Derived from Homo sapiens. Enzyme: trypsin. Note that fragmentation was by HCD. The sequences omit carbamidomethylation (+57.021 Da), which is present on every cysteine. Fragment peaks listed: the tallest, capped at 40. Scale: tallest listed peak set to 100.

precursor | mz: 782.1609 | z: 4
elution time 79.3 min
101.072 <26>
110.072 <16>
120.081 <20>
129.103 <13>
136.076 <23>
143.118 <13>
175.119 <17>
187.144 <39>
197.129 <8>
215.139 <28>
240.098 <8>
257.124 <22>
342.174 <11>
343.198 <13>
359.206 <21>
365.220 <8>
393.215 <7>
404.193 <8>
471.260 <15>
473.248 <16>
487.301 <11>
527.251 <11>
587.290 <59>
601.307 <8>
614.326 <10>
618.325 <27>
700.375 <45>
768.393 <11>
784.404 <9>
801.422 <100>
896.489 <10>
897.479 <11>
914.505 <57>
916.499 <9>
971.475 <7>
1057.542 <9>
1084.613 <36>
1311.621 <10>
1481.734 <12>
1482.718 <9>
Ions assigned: 801.422 y7, 587.290 y5, 914.505 y8, 700.375 y6, 187.144 a2, 1084.613 y10, 215.139 b2, 618.325 b5, 101.072 immonium Q, 257.124 internal-QQ, 359.206 y3, 120.081 immonium F, 175.119 y1, 473.248 y4, 471.260 b4, 343.198 b3, 342.174 y3-NH3, 897.479 y8-NH3, 896.489 y8-H2O, 784.404 y7-NH3, 404.193 internal-QQF, 197.129 b2-H2O
Putative IDs:
- TLQQFPGGSIDLQKEDNGIGILTLNNPSR [very likely]
Modified residues: none
Formula: C135H221N39O46
Monoisotopic mass: 3124.6153 Da
Explained intensity: 76%
Neutral mass: 3124.614 Da